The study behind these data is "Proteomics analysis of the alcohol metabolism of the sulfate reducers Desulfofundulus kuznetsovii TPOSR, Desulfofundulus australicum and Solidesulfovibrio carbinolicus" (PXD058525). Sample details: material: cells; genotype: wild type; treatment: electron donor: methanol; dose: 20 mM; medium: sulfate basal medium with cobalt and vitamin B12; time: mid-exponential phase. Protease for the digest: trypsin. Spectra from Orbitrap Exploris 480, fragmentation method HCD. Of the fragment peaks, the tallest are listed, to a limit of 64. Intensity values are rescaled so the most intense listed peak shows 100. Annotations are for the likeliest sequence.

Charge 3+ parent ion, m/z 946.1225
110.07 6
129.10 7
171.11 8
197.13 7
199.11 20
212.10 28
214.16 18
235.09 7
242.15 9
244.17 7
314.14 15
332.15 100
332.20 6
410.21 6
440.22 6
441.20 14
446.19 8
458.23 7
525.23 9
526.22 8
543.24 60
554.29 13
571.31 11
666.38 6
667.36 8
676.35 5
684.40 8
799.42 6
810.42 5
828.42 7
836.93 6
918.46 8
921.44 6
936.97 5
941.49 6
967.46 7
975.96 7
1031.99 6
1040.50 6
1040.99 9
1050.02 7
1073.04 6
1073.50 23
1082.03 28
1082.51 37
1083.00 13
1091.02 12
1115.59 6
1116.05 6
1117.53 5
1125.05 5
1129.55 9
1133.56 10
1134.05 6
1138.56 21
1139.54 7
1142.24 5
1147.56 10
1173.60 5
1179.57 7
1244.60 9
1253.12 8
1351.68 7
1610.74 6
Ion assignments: 235.09 is y2 | 332.15 is y3 | 446.19 is y4 | 543.24 is y5 | 242.15 is b2 | 458.23 is b4 | 571.31 is b5 | 684.40 is b6 | 799.42 is b7 | 941.49 is b9 | 836.93 is b15(2+) | 918.46 is b16(2+) | 1040.50 is b18(2+) | 1091.02 is b19(2+) | 1147.56 is b20(2+) | 1253.12 is b22(2+) | 314.14 is y3-18 | 525.23 is y5-18 | 526.22 is y5-17 | 440.22 is b4-18 | 441.20 is b4-17 | 554.29 is b5-17 | 666.38 is b6-18 | 667.36 is b6-17 | 828.42 is b15-17(2+) | 967.46 is b17-17(2+) | 1031.99 is b18-17(2+) | 1082.03 is b19-18(2+) | 1082.51 is b19-17(2+) | 1138.56 is b20-18(2+) | 1244.60 is b22-17(2+) | 214.16 is a2 | 171.11 is internal-PT-28 | 199.11 is internal-PT | 212.10 is internal-PN | 410.21 is internal-PNPT | 110.07 is H immonium
Sequence: QITDLLDAAGM(ox)KYHVYDETIPNPTD
Estimated confidence: likely
Competing matches: QITDLLDAAGMKYH(ox)VYDETIPNPTD - unlikely
These differ only in where the modification sits.
Precursor neutral mass: 2835.346 Da